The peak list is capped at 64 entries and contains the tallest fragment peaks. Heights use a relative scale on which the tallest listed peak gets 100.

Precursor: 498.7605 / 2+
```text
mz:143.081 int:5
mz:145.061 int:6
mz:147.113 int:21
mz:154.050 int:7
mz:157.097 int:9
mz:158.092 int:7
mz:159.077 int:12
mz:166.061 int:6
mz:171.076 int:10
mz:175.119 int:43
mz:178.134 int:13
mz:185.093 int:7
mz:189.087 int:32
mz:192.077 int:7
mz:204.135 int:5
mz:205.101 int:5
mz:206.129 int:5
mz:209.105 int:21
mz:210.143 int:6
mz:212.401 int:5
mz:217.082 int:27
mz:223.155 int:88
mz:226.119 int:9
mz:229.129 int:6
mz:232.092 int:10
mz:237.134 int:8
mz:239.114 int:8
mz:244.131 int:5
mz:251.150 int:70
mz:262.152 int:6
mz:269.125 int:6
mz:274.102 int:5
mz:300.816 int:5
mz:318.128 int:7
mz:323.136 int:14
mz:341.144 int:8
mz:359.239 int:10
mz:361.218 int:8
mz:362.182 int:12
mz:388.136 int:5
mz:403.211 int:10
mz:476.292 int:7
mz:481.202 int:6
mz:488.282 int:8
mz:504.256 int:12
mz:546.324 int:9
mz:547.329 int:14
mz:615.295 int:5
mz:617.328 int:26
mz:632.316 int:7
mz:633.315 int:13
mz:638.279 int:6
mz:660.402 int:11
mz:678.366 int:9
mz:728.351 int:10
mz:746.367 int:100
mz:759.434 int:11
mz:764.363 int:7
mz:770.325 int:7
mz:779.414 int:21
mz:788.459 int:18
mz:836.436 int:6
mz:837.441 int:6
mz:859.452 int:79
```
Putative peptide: HLEEEIAR
Posterior probability: 99%
Mods: none; Elemental formula: C42H69N13O15; Theoretical neutral mass: 995.5036 Da; Matched intensity: 49%; Protein match: Mitofusin-1 (Mfn1, Q8R4Z9); Protein positions: 690-697; Protein's organism: Rattus norvegicus; Measured neutral mass: 995.506 Da
Labelled peaks:
```text
mz:143.081 int:5 none
mz:145.061 int:6 none
mz:147.113 int:21 none
mz:154.050 int:7 none
mz:157.097 int:9 none
mz:158.092 int:7 y1-NH3
mz:159.077 int:12 none
mz:166.061 int:6 none
mz:171.076 int:10 none
mz:175.119 int:43 y1
mz:178.134 int:13 none
mz:185.093 int:7 none
mz:189.087 int:32 none
mz:192.077 int:7 none
mz:204.135 int:5 none
mz:205.101 int:5 none
mz:206.129 int:5 none
mz:209.105 int:21 none
mz:210.143 int:6 none
mz:212.401 int:5 none
mz:217.082 int:27 none
mz:223.155 int:88 a2
mz:226.119 int:9 none
mz:229.129 int:6 y2-NH3
mz:232.092 int:10 none
mz:237.134 int:8 none
mz:239.114 int:8 none
mz:244.131 int:5 none
mz:251.150 int:70 b2
mz:262.152 int:6 none
mz:269.125 int:6 none
mz:274.102 int:5 none
mz:300.816 int:5 none
mz:318.128 int:7 none
mz:323.136 int:14 none
mz:341.144 int:8 none
mz:359.239 int:10 y3
mz:361.218 int:8 none
mz:362.182 int:12 b3-H2O
mz:388.136 int:5 int(EEE)
mz:403.211 int:10 none
mz:476.292 int:7 none
mz:481.202 int:6 none
mz:488.282 int:8 y4
mz:504.256 int:12 none
mz:546.324 int:9 none
mz:547.329 int:14 none
mz:615.295 int:5 none
mz:617.328 int:26 y5
mz:632.316 int:7 none
mz:633.315 int:13 none
mz:638.279 int:6 b5
mz:660.402 int:11 none
mz:678.366 int:9 none
mz:728.351 int:10 y6-H2O
mz:746.367 int:100 y6
mz:759.434 int:11 none
mz:764.363 int:7 none
mz:770.325 int:7 none
mz:779.414 int:21 none
mz:788.459 int:18 none
mz:836.436 int:6 none
mz:837.441 int:6 none
mz:859.452 int:79 y7
```

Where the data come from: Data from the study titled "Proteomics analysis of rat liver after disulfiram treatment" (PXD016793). Species of origin: Rattus norvegicus. Sample details: strain: Sprague-Dawley; material: liver; treatment: disulfiram; dose: 100 mg/kg body weight; medium: standard diet; time: 12 weeks. Digestion was done with trypsin. The mass spectrometer used was Q Exactive, with HCD as the fragmentation method.